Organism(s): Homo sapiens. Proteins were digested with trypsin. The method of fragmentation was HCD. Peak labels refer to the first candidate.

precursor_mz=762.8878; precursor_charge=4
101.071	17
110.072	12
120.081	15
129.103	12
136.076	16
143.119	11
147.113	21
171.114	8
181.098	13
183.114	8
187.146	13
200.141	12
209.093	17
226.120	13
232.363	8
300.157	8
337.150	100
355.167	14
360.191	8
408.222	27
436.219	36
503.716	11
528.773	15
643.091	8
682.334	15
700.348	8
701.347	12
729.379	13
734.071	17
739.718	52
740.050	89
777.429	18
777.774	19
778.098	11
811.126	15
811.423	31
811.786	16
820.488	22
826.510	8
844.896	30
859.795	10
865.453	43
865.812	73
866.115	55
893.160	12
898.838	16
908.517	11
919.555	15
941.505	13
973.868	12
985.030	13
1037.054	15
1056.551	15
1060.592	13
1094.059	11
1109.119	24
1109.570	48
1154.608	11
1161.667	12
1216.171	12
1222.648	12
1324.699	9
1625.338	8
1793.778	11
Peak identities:
* 147.113 = y1
* 1109.570 = y19^2+
* 740.050 = y19^3+
* 811.423 = y21^3+
* 355.167 = b3
* 129.103 = y1-18
* 209.093 = b2-18
* 337.150 = b3-18
* 436.219 = b4-18
* 101.071 = Imm-Q
* 136.076 = Imm-Y
Best candidate: EPQVYTLPPSREEMTKN[Deamidated]QVSLTC[Carbamidomethyl]LVK (less likely, 30%) / EPQVYTLPPSREEMTKNQ[Deamidated]VSLTC[Carbamidomethyl]LVK (less likely, 30%)
The site of the modification is ambiguous.